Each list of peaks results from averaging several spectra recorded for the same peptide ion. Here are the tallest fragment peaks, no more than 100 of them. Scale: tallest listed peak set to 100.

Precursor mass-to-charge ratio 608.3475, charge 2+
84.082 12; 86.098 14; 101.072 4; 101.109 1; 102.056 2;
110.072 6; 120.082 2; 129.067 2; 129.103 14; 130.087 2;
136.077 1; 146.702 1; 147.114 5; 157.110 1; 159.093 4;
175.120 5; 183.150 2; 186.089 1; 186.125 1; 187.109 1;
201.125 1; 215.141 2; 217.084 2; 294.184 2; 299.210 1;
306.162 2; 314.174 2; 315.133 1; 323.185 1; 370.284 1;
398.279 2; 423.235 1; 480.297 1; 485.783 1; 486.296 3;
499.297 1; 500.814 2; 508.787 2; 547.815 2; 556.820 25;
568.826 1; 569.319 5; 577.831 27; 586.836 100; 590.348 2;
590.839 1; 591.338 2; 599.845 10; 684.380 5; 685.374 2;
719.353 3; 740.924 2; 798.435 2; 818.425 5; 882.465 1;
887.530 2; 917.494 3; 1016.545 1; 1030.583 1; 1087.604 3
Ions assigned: y1 +R at 175.120 | y2 +M at 306.162 | y6 at 719.353 | y7 +V at 818.425 | y8 +V at 917.494 | y9 +I at 1030.583 | y10 +G at 1087.604 | b2 +KG at 186.125 | b3 +I at 299.210 | b4 +V at 398.279 | y1-H2O at 157.110 | a1 at 101.109 | a4 at 370.284 | p-NH3++ at 599.845 | imm K-NH3 at 84.082 | imm L/I at 86.098 | imm E at 102.056
Possible sequences: {"KGIVVNVAEMR": "99%"}
Modifications: none | Monoisotopic mass: 1214.6805 Da | Matched intensity: 21% | Bond coverage: 7 of 10 | Protein's organism: Escherichia coli | Order not fixed by the main ion series: N6-E9

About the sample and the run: The sample analysed here came from Escherichia coli. The method of fragmentation was HCD.